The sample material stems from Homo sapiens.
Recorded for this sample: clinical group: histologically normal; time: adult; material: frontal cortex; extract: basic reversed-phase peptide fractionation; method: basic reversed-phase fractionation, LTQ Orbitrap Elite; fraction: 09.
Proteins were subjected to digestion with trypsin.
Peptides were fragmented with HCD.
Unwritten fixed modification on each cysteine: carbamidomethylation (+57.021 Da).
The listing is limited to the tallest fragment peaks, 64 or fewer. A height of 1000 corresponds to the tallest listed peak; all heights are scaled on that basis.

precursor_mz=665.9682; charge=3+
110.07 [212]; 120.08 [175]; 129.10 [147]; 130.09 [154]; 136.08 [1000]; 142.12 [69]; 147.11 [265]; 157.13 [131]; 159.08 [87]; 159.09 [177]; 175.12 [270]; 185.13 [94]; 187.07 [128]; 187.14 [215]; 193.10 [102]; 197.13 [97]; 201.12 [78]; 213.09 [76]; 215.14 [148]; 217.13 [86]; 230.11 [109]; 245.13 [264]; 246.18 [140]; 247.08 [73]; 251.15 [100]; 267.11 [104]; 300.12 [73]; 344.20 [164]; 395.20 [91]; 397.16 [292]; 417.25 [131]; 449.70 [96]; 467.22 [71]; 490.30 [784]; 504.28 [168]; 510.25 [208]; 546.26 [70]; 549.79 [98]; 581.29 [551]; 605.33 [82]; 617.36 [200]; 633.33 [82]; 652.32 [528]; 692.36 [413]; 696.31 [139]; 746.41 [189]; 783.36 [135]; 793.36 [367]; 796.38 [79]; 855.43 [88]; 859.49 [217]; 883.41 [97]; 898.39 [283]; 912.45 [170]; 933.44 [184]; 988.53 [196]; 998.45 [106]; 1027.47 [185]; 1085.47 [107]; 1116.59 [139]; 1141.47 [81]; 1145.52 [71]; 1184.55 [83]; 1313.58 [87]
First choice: CVHLAAMDAN[+0.9840]GYSDPFVK
Est. probability: 99%
Formula: C87H130N22O28S2; Explained intensity: 64%; Bonds covered: 15 of 17; Protein's organism: Homo sapiens; Neutral mass: 1994.883 Da
Explained peaks:
y1 147.11
y2 246.18
y3²⁺ 197.13
y4 490.30
y5 605.33
y6 692.36
y7 855.43
y8 912.45
y9 1027.47
b3 397.16
b4 510.25
b5 581.29
b6 652.32
b7 783.36
b8 898.39
b8²⁺ 449.70
b11 1141.47
y1-H2O 129.10
y1-NH3 130.09
parent²⁺ 998.45
internal LA-CO 157.13
internal DA-CO 159.08
internal LA 185.13
internal DA 187.07
internal DP 213.09
internal PF-CO 217.13
internal PF 245.13
internal MD 247.08
internal HL 251.15
internal SDP 300.12
internal PFV 344.20
imm(H) 110.07
imm(F) 120.08
imm(Y) 136.08